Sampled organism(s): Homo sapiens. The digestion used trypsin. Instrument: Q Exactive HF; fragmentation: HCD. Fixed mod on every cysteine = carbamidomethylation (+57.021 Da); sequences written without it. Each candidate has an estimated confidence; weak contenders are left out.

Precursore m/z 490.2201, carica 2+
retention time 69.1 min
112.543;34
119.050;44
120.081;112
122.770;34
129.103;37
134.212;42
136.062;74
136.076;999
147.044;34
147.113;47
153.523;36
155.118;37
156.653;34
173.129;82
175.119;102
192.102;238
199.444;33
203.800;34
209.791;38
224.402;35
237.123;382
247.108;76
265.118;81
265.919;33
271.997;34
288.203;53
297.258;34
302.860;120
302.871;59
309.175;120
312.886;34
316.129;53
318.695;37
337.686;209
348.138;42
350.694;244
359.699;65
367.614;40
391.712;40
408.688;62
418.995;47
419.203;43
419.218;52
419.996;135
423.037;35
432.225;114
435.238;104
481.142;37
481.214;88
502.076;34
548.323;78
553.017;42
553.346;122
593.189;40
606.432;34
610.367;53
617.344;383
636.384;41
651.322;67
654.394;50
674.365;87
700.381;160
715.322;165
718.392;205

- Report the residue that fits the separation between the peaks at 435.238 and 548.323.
  Peak-to-peak difference 113.085; matches leucine or isoleucine (L/I), residue mass 113.084.

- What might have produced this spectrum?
  1. YTS(ph)LM(ox)LR: very strong

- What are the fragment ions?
  immonium Y 136.076 | y5-98 617.344 | a2 237.123 | y6-98 718.392 | y5 715.322 | y5-98^2+ 309.175 | y3 435.238 | y1 175.119 | prec-18^2+ 481.214 | b2 265.118 | y4 548.323 | b2-18 247.108 | y5-64 651.322 | y6-98^2+ 359.699 | y6^2+ 408.688 | y2 288.203

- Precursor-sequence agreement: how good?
  The calculated m/z is 490.2196, so the error is +1.1 ppm.